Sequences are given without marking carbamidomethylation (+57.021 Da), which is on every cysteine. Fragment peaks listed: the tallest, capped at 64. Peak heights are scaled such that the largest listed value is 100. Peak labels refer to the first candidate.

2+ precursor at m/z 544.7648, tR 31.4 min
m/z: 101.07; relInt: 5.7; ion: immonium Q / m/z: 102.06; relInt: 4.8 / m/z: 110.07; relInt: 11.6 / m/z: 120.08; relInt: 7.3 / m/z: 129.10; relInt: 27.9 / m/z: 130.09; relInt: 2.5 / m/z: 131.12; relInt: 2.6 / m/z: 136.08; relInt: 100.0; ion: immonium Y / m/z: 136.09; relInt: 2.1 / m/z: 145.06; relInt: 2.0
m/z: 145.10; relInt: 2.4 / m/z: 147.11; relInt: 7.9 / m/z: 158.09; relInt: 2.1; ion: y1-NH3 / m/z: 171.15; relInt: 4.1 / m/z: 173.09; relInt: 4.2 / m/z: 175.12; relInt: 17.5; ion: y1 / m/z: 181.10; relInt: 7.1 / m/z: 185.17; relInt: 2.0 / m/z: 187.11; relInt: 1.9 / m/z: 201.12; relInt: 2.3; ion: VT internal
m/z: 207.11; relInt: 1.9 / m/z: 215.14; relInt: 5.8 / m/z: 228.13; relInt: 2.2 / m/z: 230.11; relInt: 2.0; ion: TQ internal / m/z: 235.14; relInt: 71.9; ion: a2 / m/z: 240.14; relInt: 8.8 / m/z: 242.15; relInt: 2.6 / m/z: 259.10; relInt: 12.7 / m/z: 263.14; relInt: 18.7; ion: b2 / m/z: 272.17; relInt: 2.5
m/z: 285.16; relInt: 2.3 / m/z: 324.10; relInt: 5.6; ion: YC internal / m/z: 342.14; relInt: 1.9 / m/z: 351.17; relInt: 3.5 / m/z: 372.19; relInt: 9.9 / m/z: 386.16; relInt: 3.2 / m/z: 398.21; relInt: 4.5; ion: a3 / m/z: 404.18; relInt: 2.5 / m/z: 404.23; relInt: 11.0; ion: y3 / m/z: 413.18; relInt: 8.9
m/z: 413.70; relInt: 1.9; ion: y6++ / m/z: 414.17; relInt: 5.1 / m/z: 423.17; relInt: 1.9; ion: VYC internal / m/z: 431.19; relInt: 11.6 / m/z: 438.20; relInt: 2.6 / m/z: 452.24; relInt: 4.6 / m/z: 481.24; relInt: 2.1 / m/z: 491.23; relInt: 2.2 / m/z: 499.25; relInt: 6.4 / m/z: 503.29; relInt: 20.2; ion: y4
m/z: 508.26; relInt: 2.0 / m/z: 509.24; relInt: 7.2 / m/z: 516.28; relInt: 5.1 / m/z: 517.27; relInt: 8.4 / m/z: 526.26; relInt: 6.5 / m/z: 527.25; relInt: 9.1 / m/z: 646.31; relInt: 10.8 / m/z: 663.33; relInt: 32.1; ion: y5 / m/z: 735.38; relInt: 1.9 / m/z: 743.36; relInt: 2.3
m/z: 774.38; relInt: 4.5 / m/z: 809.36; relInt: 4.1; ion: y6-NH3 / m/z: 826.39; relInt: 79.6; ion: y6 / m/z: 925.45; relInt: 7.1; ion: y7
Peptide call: YVYCVTQR
P(correct): 0.98
Next best: nothing close
Mods: only the fixed ones
Chemical formula: C48H73N13O14S
Calculated monoisotopic mass: 1087.5121 Da
Precursor error: +2.7 ppm
Share of listed intensity explained: 61%
Cleavages seen: 6 of 7
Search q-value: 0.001
Source protein: Lysine-specific demethylase 2B (KDM2B, Q8NHM5)
Protein positions: 370-377
Neutral mass: 1087.515 Da
Probable co-eluting peptide: LQEKEDLQELNDR, 3+, precursor 543.94. Ions: b2 242.15, y4 517.27, y5 646.31, b6 743.36, y6 774.38

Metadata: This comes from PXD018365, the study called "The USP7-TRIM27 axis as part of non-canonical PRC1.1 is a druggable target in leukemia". Sample from Homo sapiens. The study examines how the deubiquitinase USP7 and TRIM27 contribute to the non-canonical PRC1.1 Polycomb complex in leukemia cells. GFP-tagged Polycomb subunits or USP7 were pulled down from K562 nuclear extracts, and interactors were quantified label-free. Pull-downs compared USP7 inhibitor (P22077) treatment with DMSO vehicle. Sample details: strain: K562; genotype: expressing GFP-RING1B; treatment: vehicle (DMSO); extract: GFP-Trap pull-down. Protease: trypsin. Fragmentation: HCD; instrument: Q Exactive.